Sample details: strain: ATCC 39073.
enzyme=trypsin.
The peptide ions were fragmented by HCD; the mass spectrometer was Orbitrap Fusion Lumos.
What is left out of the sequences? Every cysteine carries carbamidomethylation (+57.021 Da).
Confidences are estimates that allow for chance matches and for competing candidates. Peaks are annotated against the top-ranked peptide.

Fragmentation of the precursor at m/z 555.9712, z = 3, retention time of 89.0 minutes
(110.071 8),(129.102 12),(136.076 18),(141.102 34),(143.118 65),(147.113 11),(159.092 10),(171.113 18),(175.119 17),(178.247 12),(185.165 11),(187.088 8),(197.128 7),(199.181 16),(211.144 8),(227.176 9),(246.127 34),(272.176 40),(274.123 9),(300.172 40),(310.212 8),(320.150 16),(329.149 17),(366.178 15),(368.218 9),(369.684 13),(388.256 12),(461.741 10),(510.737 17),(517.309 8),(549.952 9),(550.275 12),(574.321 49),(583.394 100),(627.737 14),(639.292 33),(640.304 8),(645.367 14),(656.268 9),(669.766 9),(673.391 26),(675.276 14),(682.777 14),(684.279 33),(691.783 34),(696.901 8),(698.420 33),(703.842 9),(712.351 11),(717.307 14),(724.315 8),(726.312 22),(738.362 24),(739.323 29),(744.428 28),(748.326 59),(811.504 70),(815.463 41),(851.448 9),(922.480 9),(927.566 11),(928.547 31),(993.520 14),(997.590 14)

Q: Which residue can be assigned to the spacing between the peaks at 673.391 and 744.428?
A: The interval measures 71.037 and matches alanine (A), residue mass 71.037.

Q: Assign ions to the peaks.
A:
| m/z | ion |
|---|---|
| 147.113 | y1 |
| 388.256 | y4 |
| 574.321 | y6 |
| 673.391 | y7 |
| 744.428 | y8 |
| 815.463 | y9 |
| 928.547 | y10 |
| 696.901 | y14^2 |
| 274.123 | b2 |
| 639.292 | b5 |
| 320.150 | b5^2 |
| 738.362 | b6 |
| 369.684 | b6^2 |
| 851.448 | b7 |
| 922.480 | b8 |
| 461.741 | b8^2 |
| 993.520 | b9 |
| 129.102 | y1-H2O |
| 246.127 | a2 |
| 366.178 | internal-VEH |
| 110.071 | immonium H |

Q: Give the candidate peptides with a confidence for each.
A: CLVEHVLAAVGEAGIK
Assignment confidence: 99%
Competing matches: n/a

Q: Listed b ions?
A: b2, b5, b6, b7, b8 and b9.

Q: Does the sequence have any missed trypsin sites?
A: No site was missed.

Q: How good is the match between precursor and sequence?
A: Since the calculated m/z is 555.9713, the error works out to -0.1 ppm.